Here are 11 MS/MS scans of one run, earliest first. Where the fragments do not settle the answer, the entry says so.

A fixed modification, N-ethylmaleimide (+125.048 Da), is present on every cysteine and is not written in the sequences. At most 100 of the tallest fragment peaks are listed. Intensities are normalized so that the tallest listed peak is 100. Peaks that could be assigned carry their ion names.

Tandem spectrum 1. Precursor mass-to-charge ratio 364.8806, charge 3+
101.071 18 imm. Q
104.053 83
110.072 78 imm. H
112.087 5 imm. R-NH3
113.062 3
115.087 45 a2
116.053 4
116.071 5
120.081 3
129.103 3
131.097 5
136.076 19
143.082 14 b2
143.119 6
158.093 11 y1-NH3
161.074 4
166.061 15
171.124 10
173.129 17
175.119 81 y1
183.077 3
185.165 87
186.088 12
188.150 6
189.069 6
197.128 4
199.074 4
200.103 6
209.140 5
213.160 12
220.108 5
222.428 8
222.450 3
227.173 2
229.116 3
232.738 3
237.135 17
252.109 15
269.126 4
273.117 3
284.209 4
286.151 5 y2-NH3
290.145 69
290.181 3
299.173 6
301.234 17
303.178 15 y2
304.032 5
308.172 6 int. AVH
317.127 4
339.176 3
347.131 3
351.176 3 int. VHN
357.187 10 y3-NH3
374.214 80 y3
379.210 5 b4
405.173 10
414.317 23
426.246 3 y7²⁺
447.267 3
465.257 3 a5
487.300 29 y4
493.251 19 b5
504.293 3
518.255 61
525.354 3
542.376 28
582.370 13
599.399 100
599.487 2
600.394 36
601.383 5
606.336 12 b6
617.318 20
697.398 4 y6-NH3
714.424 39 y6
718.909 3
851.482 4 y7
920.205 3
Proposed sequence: AAVHNLLAQR
Conf.: firm, 99%
Backbone bonds with an ion: 8 of 9; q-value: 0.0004; Precursor neutral mass: 1091.620 Da

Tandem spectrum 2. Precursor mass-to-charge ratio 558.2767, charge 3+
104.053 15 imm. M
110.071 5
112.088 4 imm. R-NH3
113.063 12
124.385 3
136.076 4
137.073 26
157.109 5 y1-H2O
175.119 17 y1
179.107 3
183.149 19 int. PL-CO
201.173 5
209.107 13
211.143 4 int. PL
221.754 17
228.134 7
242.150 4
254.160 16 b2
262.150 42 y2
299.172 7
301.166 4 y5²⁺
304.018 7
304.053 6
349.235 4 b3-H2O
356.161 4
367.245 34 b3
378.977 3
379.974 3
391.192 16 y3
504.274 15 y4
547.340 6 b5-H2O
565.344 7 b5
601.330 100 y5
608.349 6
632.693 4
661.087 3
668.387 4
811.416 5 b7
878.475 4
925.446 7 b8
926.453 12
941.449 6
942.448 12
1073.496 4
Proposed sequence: RPLPTMDNM[+15.9949]PIESR
Conf.: good, 85%
Not ruled out: RPLPTM[+15.9949]DNMPIESR (speculative, 15%)
Backbone bonds with an ion: 10 of 13; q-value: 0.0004; Precursor neutral mass: 1671.808 Da

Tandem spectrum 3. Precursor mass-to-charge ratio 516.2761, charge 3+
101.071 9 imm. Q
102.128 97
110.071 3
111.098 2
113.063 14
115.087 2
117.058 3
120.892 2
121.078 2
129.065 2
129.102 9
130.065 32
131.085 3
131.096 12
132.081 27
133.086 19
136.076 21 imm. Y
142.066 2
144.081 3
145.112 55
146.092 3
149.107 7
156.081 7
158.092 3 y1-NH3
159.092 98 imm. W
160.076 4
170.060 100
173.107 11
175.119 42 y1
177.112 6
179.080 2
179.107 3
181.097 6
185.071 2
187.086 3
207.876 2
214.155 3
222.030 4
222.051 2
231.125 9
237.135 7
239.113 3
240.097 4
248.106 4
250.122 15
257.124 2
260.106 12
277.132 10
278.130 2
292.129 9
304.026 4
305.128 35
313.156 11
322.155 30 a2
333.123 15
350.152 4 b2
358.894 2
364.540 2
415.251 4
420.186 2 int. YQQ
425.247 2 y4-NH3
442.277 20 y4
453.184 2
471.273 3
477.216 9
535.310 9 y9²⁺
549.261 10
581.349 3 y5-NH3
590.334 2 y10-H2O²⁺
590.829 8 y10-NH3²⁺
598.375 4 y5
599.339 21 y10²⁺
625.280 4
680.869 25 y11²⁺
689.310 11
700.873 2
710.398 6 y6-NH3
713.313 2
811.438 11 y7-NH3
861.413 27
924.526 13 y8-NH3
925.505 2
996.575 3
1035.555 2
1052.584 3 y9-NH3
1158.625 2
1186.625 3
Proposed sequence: WYQQLTERPAVR
Conf.: firm, 99%
Backbone bonds with an ion: 6 of 11; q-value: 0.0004; Precursor neutral mass: 1545.806 Da

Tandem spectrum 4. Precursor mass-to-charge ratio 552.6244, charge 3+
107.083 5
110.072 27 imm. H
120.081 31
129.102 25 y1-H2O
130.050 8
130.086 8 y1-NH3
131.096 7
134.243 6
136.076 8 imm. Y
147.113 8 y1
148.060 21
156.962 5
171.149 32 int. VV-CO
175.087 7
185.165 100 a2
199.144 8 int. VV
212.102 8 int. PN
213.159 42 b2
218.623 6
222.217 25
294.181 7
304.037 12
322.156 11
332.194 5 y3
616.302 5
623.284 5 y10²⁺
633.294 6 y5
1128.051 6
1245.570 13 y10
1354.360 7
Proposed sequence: LVVVPNTHYWDNAK
Conf.: good, 90%
Backbone bonds with an ion: 5 of 13; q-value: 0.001; Precursor neutral mass: 1654.851 Da

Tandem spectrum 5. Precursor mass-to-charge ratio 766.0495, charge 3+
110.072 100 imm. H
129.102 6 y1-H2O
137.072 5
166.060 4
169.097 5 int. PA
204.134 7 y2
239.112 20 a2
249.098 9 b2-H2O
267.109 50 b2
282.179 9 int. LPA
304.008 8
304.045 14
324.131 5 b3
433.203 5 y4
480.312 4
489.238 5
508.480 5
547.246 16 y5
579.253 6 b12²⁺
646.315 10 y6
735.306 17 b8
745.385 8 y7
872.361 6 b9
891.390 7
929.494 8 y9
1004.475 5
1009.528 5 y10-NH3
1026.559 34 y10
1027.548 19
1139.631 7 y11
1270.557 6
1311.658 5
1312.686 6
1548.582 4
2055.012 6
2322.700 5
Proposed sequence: HEGPEGAGHLGDLPALVVNNDGK
Conf.: firm, 99%
Backbone bonds with an ion: 12 of 22; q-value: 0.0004; Precursor neutral mass: 2295.127 Da

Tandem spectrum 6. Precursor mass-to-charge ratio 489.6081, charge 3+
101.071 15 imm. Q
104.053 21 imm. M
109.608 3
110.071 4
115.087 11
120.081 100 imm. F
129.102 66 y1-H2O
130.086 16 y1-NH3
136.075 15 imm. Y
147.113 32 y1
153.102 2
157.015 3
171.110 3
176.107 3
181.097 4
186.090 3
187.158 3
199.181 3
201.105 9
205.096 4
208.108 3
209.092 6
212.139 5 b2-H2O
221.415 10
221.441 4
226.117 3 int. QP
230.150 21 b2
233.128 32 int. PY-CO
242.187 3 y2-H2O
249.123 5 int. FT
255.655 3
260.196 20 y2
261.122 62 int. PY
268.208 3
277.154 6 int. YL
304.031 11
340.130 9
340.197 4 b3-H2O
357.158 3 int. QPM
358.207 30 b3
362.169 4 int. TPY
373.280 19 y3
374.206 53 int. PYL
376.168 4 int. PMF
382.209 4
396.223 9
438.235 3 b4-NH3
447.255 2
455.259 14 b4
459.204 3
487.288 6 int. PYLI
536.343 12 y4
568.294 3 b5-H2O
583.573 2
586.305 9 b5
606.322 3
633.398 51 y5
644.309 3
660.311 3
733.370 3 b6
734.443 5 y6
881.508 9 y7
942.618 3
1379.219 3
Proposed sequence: TKQPMFTPYLIK
Conf.: firm, 99%
Backbone bonds with an ion: 10 of 11; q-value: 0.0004; Precursor neutral mass: 1465.802 Da

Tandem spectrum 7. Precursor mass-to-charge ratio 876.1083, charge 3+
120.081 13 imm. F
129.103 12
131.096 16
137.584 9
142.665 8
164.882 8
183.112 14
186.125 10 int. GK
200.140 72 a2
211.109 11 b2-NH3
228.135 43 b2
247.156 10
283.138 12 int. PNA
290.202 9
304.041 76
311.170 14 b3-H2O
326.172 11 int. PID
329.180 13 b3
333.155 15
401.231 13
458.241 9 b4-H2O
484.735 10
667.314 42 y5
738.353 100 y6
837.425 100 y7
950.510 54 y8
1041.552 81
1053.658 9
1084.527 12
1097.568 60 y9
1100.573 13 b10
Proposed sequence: NLTFNGKPIDPNAM[+15.9949]FLVATNNYR
Conf.: good, 90%
Backbone bonds with an ion: 8 of 22; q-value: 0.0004; Precursor neutral mass: 2625.303 Da

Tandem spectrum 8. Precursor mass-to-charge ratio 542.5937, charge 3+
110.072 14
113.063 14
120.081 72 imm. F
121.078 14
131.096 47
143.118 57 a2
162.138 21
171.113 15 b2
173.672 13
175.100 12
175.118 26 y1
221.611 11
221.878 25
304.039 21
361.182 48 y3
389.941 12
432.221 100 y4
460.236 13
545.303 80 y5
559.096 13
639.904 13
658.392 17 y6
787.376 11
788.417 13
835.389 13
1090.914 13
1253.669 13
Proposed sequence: AVAFM[+15.9949]MDDALLAGER
Conf.: tentative, 45%
Not ruled out: AVAFMM[+15.9949]DDALLAGER (tentative, 40%)
Precursor neutral mass: 1624.759 Da

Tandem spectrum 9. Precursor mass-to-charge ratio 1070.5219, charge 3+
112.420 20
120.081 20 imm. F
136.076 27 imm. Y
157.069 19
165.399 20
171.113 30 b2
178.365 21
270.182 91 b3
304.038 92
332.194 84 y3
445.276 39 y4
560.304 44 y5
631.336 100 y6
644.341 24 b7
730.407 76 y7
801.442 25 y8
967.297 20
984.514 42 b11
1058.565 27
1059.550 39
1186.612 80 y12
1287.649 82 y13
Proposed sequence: VAVVGAM[+15.9949]SGPVAQYGDQEFTGAEQAVADINAK
Conf.: good, 90%
Backbone bonds with an ion: 12 of 31; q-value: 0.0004; Precursor neutral mass: 3208.544 Da

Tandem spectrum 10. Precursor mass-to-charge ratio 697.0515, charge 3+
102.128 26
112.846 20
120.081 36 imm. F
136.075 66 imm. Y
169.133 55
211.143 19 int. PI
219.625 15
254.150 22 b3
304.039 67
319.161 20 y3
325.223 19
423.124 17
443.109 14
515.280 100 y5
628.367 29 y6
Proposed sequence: VGPVPIFYSPYLQLPVGDK
Conf.: tentative, 60%
Precursor neutral mass: 2088.133 Da

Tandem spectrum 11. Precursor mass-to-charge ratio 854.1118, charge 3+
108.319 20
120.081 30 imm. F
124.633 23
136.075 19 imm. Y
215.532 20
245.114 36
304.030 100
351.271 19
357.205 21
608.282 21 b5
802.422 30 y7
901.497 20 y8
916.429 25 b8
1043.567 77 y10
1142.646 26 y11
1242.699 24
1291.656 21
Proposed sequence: RNYSSPPNFGAQVVAAVLNDEALK
Conf.: good, 90%
Backbone bonds with an ion: 6 of 23; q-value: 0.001; Precursor neutral mass: 2559.314 Da

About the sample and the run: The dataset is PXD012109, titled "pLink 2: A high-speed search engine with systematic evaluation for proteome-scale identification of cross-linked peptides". Species of origin: Escherichia coli. Experimental condition: material: periplasmic proteins; medium: M9 medium; mixed: unlabeled and 15N-labeled cells; fraction: 7. Proteins were cut into peptides with trypsin. The spectra come from Q Exactive, and fragmentation was by HCD.